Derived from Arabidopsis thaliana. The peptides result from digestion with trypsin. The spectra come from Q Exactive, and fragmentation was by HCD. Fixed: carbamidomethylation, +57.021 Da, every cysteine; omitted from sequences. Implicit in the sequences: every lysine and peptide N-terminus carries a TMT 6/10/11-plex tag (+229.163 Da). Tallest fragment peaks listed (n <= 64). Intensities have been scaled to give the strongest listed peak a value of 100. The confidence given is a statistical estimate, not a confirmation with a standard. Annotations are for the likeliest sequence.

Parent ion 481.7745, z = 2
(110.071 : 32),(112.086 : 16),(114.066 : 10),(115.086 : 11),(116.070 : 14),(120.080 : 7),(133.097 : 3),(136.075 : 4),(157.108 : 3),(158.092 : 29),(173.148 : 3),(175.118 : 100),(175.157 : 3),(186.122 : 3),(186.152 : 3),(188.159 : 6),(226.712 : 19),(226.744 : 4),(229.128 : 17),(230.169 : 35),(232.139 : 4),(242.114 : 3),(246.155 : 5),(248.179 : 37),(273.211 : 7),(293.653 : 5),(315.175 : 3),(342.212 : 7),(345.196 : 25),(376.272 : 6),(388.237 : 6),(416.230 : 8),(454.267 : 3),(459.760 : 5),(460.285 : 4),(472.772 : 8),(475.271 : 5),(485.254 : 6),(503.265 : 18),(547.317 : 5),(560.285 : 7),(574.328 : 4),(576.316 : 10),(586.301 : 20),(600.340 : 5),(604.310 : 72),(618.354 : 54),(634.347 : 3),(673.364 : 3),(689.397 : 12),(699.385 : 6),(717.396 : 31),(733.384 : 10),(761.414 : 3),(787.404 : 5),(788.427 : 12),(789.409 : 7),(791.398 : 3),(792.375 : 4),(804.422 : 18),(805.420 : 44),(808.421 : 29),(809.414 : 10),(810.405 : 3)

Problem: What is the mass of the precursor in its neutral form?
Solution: Applying (m/z − 1.00728) × 2 yields 961.534 Da.

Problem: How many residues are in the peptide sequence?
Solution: The peptide has 7 residues.

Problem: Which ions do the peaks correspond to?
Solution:
m/z 175.12: y1
m/z 604.31: b4
m/z 618.35: y6
m/z 230.17: cleaved tag
m/z 717.40: b5
m/z 158.09: y1-NH3
m/z 345.20: b1
m/z 586.30: b4-H2O
m/z 503.27: b3
m/z 229.13: y2-NH3
m/z 112.09: immonium R-NH3
m/z 788.43: b6
m/z 689.40: a5
m/z 576.32: a4
m/z 472.77: precursor-H2O++
m/z 416.23: b2
m/z 342.21: y3-NH3
m/z 485.25: b3-H2O
m/z 388.24: a2
m/z 699.39: b5-H2O
m/z 600.34: y6-H2O
m/z 246.16: y2
m/z 547.32: y5
m/z 475.27: a3
m/z 460.29: y4
m/z 157.11: y1-H2O

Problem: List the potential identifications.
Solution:
1) DASTLAR [0.99]